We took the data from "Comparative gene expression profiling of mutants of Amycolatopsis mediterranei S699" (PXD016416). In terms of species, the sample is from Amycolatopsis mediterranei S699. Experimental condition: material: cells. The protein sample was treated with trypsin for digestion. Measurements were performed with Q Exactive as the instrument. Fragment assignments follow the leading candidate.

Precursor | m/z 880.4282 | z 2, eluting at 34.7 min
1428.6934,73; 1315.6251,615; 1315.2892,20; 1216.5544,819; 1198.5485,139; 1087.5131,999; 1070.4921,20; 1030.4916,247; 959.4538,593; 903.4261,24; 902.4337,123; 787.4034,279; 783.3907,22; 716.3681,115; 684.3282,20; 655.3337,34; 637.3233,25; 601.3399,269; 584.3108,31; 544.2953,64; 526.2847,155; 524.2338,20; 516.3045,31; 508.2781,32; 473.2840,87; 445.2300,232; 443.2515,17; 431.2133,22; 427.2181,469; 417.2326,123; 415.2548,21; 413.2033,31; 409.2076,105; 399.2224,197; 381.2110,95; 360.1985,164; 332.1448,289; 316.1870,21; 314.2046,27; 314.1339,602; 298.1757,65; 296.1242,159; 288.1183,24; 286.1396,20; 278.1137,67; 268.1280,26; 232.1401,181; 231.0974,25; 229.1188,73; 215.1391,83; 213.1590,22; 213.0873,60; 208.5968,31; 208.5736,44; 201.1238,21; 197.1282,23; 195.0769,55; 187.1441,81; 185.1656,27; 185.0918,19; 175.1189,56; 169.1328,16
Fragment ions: y1 = 175.1189, y2 = 232.1401, y3 = 360.1985, y4 = 473.2840, y5 = 601.3399, y6 = 716.3681, y7 = 787.4034, y8 = 902.4337, y9 = 959.4538, y10 = 1030.4916, y11 = 1087.5131, y12 = 1216.5544, y13 = 1315.6251, b2 = 231.0974, b3 = 332.1448, b4 = 445.2300, b5 = 544.2953, y5-NH3 = 584.3108, y11-NH3 = 1070.4921, y12-H2O = 1198.5485, b2-H2O = 213.0873, b3-H2O = 314.1339, b4-H2O = 427.2181, b5-H2O = 526.2847, b6-H2O = 655.3337, b8-H2O = 783.3907, a4 = 417.2326, a5 = 516.3045, int. IV-CO = 185.1656, int. TI-CO = 187.1441, int. TI-H2O = 197.1282, int. VE-CO = 201.1238, int. IV = 213.1590, int. TI = 215.1391, int. VE = 229.1188, int. VEG-H2O = 268.1280, int. VEG = 286.1396, int. TTI-H2O = 298.1757, int. TIV = 314.2046, int. TTI = 316.1870, int. IVEG = 399.2224, int. TTIV = 415.2548, int. TIVE = 443.2515
Proposed sequence: ETTIVEGAGDADQIQGR (confidence 99%)
Intensity explained: 90% | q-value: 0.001 | Protein match: Chaperonin GroEL (groEL, A0A9R0UDX7) | Residues: 327-343 | Peptide ends: one end was not made by the enzyme